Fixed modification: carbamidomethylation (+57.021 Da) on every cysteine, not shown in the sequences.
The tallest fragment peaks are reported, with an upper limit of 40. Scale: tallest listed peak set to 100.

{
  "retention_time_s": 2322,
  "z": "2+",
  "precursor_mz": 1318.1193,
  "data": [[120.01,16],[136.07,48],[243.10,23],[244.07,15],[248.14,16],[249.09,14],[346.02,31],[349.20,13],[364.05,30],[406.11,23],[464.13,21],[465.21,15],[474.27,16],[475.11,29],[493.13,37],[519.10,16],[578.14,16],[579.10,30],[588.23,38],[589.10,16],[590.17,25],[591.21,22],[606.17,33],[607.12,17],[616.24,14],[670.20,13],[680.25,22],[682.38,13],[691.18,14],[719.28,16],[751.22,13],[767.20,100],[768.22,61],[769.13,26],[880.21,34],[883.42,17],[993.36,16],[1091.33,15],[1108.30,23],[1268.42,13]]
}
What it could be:
1. ISYLELYNEELCDLLSTDDTTK (prob. 0.99)
Mods: only the fixed ones; Chemical formula: C114H179N25O44S; Monoisotopic mass: 2634.2258 Da; Mass error: -0.7 ppm; Protein match: Kinesin-like protein Klp61F (Klp61F, P46863); Position in protein: 156-177; Observed mass: 2634.224 Da
Fragment ions: imm. Y (136.07); y2 (248.14); b3-H2O (346.02); y3 (349.20); b3 (364.05); y4 (464.13); a5 (578.14); y5 (579.10); b5-H2O (588.23); b5-H2O M+1 (589.10); b5 (606.17); b5 M+1 (607.12); y6 (680.25); y12-H2O 2+ (682.38); y12 2+ or a6 (691.18); b6 (719.28); y7 (767.20); y7 M+1 (768.22); y8 (880.21); y9 (993.36); y10-NH3 (1091.33); b9-NH3 or y10 (1108.30); y11 (1268.42)

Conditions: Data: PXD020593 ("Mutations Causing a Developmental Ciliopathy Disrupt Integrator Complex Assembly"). Organisms in this study: Drosophila melanogaster and Homo sapiens. The proteins were cleaved with trypsin. Analysis was carried out on Orbitrap Fusion. The fragment scans are low resolution (about ±0.5 m/z).